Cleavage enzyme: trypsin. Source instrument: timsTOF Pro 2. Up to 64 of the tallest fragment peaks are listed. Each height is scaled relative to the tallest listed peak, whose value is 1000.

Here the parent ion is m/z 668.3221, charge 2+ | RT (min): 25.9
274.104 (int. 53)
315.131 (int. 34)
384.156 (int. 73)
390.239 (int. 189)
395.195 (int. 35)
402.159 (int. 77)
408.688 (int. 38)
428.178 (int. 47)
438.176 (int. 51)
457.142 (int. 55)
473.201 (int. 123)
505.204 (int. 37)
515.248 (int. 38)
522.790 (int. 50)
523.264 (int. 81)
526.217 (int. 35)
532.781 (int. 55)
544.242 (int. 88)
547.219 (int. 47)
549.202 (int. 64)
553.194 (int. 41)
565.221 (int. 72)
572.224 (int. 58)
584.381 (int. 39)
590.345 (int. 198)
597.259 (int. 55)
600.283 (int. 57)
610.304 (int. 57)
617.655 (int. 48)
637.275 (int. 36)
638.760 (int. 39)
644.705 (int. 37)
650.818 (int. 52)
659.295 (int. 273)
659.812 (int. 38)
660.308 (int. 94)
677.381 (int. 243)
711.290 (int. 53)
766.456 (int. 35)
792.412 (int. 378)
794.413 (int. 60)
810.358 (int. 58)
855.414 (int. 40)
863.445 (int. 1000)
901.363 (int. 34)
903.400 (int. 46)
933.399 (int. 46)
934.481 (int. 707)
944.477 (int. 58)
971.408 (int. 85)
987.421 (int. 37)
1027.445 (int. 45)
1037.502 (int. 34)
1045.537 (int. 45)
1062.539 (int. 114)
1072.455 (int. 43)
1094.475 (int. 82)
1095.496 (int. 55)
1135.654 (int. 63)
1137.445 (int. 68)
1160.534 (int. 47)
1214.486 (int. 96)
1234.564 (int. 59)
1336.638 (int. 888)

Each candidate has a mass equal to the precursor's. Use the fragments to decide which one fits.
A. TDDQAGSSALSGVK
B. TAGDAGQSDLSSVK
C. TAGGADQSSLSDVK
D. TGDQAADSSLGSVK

D, peptide TGDQAADSSLGSVK. Matched b and y ions: 1 for A, 2 for B, 2 for C and 11 for D.

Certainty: very high
Explained peaks:
m/z 390.239: y4+
m/z 590.345: y6+
m/z 677.381: y7+
m/z 792.412: y8+
m/z 863.445: y9+
m/z 934.481: y10+
m/z 1062.539: y11+
m/z 274.104: b3+
m/z 402.159: b4+
m/z 473.201: b5+
m/z 544.242: b6+
m/z 523.264: y11-NH3++
m/z 1160.534: y12-NH3+
m/z 384.156: b4-H2O+
m/z 526.217: b6-H2O+
m/z 1072.455: b12-H2O+
m/z 659.812: p-NH3++
m/z 315.131: DQA internal